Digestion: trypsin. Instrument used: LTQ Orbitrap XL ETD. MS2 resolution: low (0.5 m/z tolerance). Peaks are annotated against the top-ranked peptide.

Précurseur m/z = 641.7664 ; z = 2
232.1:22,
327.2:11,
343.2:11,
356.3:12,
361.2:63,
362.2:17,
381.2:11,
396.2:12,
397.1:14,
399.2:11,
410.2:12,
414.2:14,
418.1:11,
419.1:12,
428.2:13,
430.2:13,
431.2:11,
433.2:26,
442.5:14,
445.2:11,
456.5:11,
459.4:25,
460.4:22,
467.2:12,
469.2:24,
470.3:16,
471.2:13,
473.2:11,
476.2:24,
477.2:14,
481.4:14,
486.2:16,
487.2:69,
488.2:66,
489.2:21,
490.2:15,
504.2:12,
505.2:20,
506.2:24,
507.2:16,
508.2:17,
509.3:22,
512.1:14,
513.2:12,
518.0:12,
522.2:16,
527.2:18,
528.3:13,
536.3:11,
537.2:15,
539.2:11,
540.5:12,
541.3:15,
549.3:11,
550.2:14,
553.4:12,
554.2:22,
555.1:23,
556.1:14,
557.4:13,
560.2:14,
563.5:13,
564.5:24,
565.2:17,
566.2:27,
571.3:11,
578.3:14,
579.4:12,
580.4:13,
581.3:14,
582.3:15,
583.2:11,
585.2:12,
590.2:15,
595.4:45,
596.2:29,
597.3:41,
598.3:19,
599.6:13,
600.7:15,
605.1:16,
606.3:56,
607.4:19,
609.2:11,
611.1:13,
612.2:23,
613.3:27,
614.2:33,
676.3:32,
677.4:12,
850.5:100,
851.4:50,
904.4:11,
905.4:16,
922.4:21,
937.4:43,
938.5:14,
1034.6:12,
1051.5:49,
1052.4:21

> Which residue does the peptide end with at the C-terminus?
Arginine, symbol R.

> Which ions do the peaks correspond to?
- 232.1: b2
- 343.2: y2-H2O
- 361.2: y2
- 362.2: y2 M+1
- 433.2: b4
- 476.2: y3
- 606.3: y9++
- 850.5: y6
- 851.4: y6 M+1
- 922.4: b8
- 937.4: y7
- 938.5: y7 M+1
- 1051.5: y8
- 1052.4: y8 M+1

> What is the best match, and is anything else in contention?
  AC(cam)NSPNYDWR, probability 99%

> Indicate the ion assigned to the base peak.
Peak m/z 850.5 -> y6: the last 6 residues (PNYDWR), charge 1+.

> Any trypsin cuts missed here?
No.

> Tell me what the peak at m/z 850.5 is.
The signal at m/z 850.5 is annotated y6: the last 6 residues (PNYDWR), charge 1+.

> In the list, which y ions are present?
y2, y3, y6, y7, y8 and y9.